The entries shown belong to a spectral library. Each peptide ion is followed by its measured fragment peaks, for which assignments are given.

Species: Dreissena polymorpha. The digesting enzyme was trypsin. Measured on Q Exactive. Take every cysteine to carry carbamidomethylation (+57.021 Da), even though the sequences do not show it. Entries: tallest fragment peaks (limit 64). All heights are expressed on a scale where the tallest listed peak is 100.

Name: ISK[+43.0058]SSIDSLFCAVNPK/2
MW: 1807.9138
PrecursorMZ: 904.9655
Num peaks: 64
127.087 45
129.102 42 y1-H2O
130.086 5 y1-NH3
144.113 13
147.113 15 y1
155.118 25
173.128 16 a2
198.123 4
201.123 13 b2
214.118 8 VN internal
216.134 13
224.104 17
226.155 14 y2-H2O
241.128 7 SK[+43.0058]-H2O internal
242.112 13
244.165 70 y2
259.140 16 SK[+43.0058] internal
269.124 5
270.144 11
292.166 4
308.105 4 FC internal
309.191 8
311.135 17
316.150 12 SID internal
328.160 9 SK[+43.0058]S-H2O internal
329.144 12
331.144 5 CAV internal
337.186 25
341.181 23 y3-NH3
346.171 11 SK[+43.0058]S internal
354.214 40 b3-H2O
356.156 8
358.208 70 y3
372.223 11 b3
379.142 8 FCA internal
380.156 8
398.168 5
403.182 4 SSID internal
424.217 10
441.244 8 b4-H2O
445.185 9 CAVN internal
457.277 16 y4
463.217 4 DSLF internal
478.210 4 FCAV internal
493.240 9
511.249 9
528.316 22 y5
547.235 4
592.253 4
688.343 39 y6
694.289 3
793.352 13
827.416 4
835.412 54 y7
883.459 4
948.497 20 y8
963.427 4
1035.526 52 y9
1132.546 4 y10-H2O
1150.555 100 y10
1263.641 34 y11
1350.669 41 y12
1419.688 4 y13-H2O
1437.707 58 y13
Confidence in the match: strong